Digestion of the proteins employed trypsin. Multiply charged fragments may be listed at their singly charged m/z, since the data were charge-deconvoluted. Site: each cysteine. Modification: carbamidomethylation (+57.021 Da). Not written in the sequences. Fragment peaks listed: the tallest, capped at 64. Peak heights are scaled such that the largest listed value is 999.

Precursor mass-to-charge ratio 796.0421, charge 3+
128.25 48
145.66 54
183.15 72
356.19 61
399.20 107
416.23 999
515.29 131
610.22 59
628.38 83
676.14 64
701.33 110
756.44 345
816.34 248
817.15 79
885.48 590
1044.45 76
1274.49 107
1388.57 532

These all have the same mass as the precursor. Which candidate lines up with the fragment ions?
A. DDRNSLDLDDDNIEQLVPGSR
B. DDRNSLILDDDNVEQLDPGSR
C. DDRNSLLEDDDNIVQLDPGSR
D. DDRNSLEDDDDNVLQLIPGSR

Answer: A
Matched b and y fragment ions: 10 for A, 2 for B, 2 for C and 2 for D.

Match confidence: firm, 99%
Peak annotations: 399.20 (y4-NH3) | 416.23 (y4) | 515.29 (y5) | 628.38 (y6) | 701.33 (b6) | 756.44 (y7) | 816.34 (b7) | 885.48 (y8) | 1044.45 (b9) | 1274.49 (b11) | 1388.57 (b12)